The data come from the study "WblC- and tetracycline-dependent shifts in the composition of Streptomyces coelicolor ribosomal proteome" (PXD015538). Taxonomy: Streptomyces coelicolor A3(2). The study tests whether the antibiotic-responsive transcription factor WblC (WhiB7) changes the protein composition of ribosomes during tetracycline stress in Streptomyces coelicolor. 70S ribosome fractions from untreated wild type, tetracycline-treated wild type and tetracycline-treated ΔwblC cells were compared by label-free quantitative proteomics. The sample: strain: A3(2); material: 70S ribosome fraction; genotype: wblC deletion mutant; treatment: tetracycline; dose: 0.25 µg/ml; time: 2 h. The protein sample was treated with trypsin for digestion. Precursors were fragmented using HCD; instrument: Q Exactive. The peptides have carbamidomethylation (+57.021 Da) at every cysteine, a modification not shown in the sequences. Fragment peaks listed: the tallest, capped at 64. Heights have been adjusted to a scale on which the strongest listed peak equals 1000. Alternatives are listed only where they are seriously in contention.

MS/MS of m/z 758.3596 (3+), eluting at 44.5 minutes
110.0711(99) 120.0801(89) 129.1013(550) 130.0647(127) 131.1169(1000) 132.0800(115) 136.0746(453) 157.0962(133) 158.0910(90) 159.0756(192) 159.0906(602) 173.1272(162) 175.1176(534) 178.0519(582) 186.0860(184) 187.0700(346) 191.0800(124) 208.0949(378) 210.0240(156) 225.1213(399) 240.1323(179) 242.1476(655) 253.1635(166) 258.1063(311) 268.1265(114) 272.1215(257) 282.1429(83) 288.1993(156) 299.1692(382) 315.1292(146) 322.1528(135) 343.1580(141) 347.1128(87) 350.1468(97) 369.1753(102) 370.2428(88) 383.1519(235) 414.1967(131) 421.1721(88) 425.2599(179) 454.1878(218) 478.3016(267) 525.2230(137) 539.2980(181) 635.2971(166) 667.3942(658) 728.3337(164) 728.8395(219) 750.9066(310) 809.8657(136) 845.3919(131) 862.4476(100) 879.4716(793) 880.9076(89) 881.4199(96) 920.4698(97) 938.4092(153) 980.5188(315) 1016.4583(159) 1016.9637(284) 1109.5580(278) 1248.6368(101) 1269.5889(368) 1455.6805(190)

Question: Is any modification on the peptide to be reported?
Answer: No reportable modification.

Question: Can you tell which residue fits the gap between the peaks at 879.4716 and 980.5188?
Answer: Here the gap is 101.0472, a match for threonine (T) with its residue mass of 101.0477.

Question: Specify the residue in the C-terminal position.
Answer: Arginine (R).

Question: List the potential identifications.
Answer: {"LQGVDAAYWCETPDKNHLR": 0.99}

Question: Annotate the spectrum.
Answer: 110.0711 immonium H; 129.1013 int. GV-CO; 136.0746 immonium Y; 157.0962 int. GV; 158.0910 y1-NH3+; 159.0756 int. DA-CO; 159.0906 immonium W; 175.1176 y1+; 186.0860 int. QG; 187.0700 int. DA; 225.1213 b2-NH3+; 242.1476 b2+; 258.1063 int. DAA; 272.1215 int. GVD; 282.1429 b3-NH3+; 288.1993 y2+; 299.1692 b3+; 322.1528 int. YW-CO; 343.1580 int. GVDA; 347.1128 int. WC; 350.1468 int. YW; 425.2599 y3+; 539.2980 y4+; 635.2971 y10++; 667.3942 y5+; 728.3337 y11++; 728.8395 y11++ M+1; 809.8657 y12++; 845.3919 y13++; 862.4476 y7-NH3+; 879.4716 y7+; 880.9076 y14++; 938.4092 y15++; 980.5188 y8+; 1016.4583 y17++; 1016.9637 y17++ M+1; 1109.5580 y9+; 1269.5889 y10+; 1455.6805 y11+

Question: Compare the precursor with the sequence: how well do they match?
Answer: The theoretical m/z is 758.3638, which gives an error of -5.5 ppm.

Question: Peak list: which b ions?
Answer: b2 and b3.

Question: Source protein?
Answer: DUF5926 domain-containing protein (SCO3974, Q93J33), residues 207 to 225.